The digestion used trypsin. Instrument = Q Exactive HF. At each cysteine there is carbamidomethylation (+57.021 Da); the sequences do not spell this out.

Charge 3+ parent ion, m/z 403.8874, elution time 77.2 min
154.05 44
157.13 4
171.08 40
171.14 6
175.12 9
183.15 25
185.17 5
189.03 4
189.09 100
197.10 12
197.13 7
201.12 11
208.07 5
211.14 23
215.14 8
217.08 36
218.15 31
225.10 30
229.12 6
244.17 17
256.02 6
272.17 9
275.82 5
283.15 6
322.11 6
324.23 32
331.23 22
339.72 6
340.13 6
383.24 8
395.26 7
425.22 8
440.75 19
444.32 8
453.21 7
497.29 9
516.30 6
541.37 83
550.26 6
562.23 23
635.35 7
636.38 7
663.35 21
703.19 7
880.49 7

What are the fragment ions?
183.15 internal PL-CO, 189.09 a2, 197.10 internal SH-CO, 201.12 y2-NH3, 211.14 internal PL, 217.08 b2, 218.15 y2, 225.10 internal SH, 229.12 internal LD, 322.11 internal DSH-H2O, 324.23 internal PLL, 331.23 y3, 339.72 y6++, 340.13 internal DSH, 383.24 y7++, 395.26 internal PLLA, 440.75 y8++, 444.32 y4, 453.21 internal LDSH, 497.29 y9++, 541.37 y5, 880.49 y8

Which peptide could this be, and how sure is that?
SELDSHPLLAK
Match confidence: 0.99

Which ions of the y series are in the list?
y2, y3, y4, y5, y6, y7, y8 and y9.

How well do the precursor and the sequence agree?
Using the theoretical m/z of 403.8873, one obtains an error of +0.2 ppm.

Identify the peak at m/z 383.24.
What appears at m/z 383.24 is y7++, namely the last 7 residues (SHPLLAK), charge 2+.

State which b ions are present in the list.
b2.